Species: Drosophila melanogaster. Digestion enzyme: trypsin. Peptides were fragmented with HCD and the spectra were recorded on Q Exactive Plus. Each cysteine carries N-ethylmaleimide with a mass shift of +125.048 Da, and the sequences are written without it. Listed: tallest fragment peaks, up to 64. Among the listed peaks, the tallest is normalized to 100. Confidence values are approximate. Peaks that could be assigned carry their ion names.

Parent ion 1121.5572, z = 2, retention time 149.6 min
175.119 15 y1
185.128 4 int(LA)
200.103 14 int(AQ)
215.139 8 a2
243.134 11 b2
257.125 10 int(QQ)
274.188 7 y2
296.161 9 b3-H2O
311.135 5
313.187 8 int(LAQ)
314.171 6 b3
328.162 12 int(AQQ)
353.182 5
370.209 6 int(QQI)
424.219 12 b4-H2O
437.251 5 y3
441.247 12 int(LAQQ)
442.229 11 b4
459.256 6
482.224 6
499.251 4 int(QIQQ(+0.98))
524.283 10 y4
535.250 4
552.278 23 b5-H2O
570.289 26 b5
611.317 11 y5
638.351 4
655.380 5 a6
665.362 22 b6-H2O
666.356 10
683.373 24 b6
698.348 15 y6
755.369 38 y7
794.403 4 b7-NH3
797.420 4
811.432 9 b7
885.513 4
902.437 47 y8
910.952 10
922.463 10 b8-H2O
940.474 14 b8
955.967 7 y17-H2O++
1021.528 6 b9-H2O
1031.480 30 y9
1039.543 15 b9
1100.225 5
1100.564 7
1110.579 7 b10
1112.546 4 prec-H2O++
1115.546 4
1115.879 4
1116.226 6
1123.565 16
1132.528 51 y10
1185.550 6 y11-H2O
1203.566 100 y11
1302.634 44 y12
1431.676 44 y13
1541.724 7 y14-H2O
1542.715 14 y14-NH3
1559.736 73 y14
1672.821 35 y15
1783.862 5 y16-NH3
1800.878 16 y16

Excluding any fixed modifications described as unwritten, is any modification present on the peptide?
Yes, report deamidation on Q8.

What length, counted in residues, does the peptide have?
Residues: 20.

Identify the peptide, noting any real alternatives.
1) ELAQQIQQ(+0.98)VATEFGSSSYVR | confident, 99%

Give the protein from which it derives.
ATP-dependent RNA helicase p62 (Rm62, P19109), residues 365 to 384 (shared; other genes: 1).

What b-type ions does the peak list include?
b2, b3, b4, b5, b6, b7, b8, b9 and b10.